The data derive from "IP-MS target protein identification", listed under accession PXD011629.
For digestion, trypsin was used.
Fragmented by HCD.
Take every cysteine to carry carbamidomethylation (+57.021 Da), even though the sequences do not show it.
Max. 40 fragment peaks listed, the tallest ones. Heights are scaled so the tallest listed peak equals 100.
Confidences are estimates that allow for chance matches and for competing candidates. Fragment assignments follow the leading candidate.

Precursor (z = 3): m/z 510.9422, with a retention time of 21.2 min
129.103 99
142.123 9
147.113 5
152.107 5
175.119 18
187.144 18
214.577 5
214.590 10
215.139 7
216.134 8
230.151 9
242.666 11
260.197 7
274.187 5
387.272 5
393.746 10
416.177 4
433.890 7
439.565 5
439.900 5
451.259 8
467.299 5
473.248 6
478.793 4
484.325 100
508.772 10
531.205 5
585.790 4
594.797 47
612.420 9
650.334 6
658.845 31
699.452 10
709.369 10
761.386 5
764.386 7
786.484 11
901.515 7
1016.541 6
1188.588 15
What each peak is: y1 at 175.119, y2 at 274.187, y3 at 387.272, y4 at 484.325, y4 2+ at 242.666, y5 at 612.420, y6 at 699.452, y7 at 786.484, y7 2+ at 393.746, y8 at 901.515, y8 2+ at 451.259, y9 at 1016.541, y9 2+ at 508.772, y11 at 1188.588, y11 2+ at 594.797, y12 2+ at 658.845, y12 3+ at 439.565, y13 2+ at 709.369, y13 3+ at 473.248, b2 at 215.139, y4-NH3 at 467.299, y11-H2O 2+ at 585.790, y12-NH3 2+ at 650.334, a2 at 187.144, internal SK at 216.134, internal TK at 230.151, internal KGDD at 416.177, y12 3+ iso1 at 439.900
Match: LTKGDDDSSKPIVR
Match confidence: 0.99
Modified residues: none | Chemical formula: C64H111N19O24 | Bond coverage: 12 of 13 | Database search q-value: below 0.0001 | Source protein: GPALPP motifs-containing protein 1 (GPALPP1, Q8IXQ4) | Species: Homo sapiens | Measured neutral mass: 1529.805 Da